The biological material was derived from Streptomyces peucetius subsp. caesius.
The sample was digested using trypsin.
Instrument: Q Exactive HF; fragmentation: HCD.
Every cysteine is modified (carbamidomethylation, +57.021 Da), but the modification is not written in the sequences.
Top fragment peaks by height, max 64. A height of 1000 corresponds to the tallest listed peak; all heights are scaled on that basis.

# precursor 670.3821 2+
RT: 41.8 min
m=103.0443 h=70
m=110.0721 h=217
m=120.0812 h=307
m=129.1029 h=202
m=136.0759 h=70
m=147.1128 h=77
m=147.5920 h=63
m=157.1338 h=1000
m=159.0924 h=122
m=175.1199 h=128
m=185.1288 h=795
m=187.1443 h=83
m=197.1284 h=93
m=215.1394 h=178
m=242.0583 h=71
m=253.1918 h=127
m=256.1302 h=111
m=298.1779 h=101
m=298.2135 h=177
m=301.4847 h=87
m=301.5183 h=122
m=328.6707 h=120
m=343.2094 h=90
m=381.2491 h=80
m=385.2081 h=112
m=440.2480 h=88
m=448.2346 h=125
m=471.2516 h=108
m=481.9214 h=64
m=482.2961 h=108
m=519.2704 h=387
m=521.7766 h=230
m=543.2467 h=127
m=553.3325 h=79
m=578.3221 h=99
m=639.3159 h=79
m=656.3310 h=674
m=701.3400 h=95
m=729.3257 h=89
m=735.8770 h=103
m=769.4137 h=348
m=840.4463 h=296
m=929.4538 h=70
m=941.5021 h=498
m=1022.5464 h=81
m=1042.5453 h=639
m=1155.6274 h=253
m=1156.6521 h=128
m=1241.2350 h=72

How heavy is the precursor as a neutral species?
1338.750 Da, i.e. (m/z − 1.00728) × 2.

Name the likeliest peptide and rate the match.
AILTTAIHACRL - 99%

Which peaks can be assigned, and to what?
[(448.2346, "y3"), (519.2704, "y4"), (656.3310, "y5"), (769.4137, "y6"), (385.2081, "y6++"), (840.4463, "y7"), (941.5021, "y8"), (471.2516, "y8++"), (1042.5453, "y9"), (521.7766, "y9++"), (1155.6274, "y10"), (578.3221, "y10++"), (185.1288, "b2"), (298.2135, "b3"), (381.2491, "b4-H2O"), (482.2961, "b5-H2O"), (553.3325, "b6-H2O"), (157.1338, "a2"), (187.1443, "int. LT-CO"), (197.1284, "int. LT-H2O"), (215.1394, "int. LT"), (110.0721, "imm. H")]